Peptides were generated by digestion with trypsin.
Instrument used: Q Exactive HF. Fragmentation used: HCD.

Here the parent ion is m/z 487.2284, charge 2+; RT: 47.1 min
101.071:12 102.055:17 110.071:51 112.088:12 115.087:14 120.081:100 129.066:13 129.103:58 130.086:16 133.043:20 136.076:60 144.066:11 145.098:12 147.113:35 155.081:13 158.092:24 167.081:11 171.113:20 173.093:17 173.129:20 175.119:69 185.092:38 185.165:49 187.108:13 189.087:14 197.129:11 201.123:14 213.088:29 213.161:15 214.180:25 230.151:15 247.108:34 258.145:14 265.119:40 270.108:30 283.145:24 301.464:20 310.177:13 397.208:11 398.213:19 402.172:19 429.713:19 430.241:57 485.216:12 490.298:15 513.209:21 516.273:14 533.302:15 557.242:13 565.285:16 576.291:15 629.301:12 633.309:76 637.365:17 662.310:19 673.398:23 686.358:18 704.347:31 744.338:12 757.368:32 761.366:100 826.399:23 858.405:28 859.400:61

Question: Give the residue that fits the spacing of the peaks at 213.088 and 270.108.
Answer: Here the gap is 57.020, a match for glycine (G) with its residue mass of 57.021.

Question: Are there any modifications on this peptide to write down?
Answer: No modification to report.

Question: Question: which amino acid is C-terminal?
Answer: Arginine, written R.

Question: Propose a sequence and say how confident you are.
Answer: DPGAGQSWR
Posterior probability: 0.99

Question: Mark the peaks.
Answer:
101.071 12 imm Q
102.055 17 unknown
110.071 51 unknown
112.088 12 imm R-17
115.087 14 unknown
120.081 100 unknown
129.066 13 unknown
129.103 58 unknown
130.086 16 unknown
133.043 20 unknown
136.076 60 unknown
144.066 11 unknown
145.098 12 unknown
147.113 35 unknown
155.081 13 unknown
158.092 24 y1-17
167.081 11 unknown
171.113 20 unknown
173.093 17 unknown
173.129 20 unknown
175.119 69 y1
185.092 38 a2
185.165 49 unknown
187.108 13 unknown
189.087 14 unknown
197.129 11 unknown
201.123 14 unknown
213.088 29 b2
213.161 15 unknown
214.180 25 unknown
230.151 15 unknown
247.108 34 unknown
258.145 14 unknown
265.119 40 unknown
270.108 30 b3
283.145 24 unknown
301.464 20 unknown
310.177 13 unknown
397.208 11 unknown
398.213 19 unknown
402.172 19 unknown
429.713 19 y8^2
430.241 57 unknown
485.216 12 unknown
490.298 15 unknown
513.209 21 unknown
516.273 14 unknown
533.302 15 unknown
557.242 13 unknown
565.285 16 unknown
576.291 15 y4
629.301 12 unknown
633.309 76 y5
637.365 17 unknown
662.310 19 unknown
673.398 23 unknown
686.358 18 unknown
704.347 31 y6
744.338 12 y7-17
757.368 32 unknown
761.366 100 y7
826.399 23 unknown
858.405 28 unknown
859.400 61 unknown

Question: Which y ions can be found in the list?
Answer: y1, y4, y5, y6, y7 and y8.

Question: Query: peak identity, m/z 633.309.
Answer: It is y5 at m/z 633.309: the last 5 residues (GQSWR), charge 1+.